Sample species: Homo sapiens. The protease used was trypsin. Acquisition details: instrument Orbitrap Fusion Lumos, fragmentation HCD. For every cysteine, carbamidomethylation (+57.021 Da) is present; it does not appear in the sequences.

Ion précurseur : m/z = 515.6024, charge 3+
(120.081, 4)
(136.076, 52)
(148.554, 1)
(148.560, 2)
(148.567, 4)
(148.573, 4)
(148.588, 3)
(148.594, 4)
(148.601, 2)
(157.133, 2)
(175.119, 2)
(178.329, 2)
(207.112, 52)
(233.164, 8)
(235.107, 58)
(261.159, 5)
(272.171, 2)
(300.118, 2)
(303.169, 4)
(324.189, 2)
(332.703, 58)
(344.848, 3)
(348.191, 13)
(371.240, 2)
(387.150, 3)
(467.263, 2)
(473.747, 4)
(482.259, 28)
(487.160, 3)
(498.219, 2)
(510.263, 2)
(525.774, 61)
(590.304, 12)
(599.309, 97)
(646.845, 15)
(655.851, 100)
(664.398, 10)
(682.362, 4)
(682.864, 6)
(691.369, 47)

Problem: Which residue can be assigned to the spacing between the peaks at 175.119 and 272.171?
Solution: Spacing 97.052 -> proline (P), residue mass 97.053.

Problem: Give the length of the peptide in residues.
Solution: Residue count: 13.

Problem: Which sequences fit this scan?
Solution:
  YALFSPSDHRVPR	99%

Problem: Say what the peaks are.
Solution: 120.081 = immonium F | 136.076 = immonium Y | 175.119 = y1 | 207.112 = a2 | 233.164 = LF-28 internal | 235.107 = b2 | 261.159 = LF internal | 272.171 = y2 | 300.118 = PSD internal | 324.189 = y5-17(2+) | 332.703 = y5(2+) | 348.191 = b3 | 371.240 = y3 | 387.150 = SPSD internal | 473.747 = y8-17(2+) | 482.259 = y8(2+) | 525.774 = y9(2+) | 590.304 = y10-18(2+) | 599.309 = y10(2+) | 646.845 = y11-18(2+) | 655.851 = y11(2+) | 664.398 = y5 | 682.362 = y12-18(2+) | 691.369 = y12(2+)

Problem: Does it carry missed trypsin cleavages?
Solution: Count: 1. Location: after R10.

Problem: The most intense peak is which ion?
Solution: m/z 655.851 is due to y11(2+), that is, the last 11 residues (LFSPSDHRVPR), charge 2+.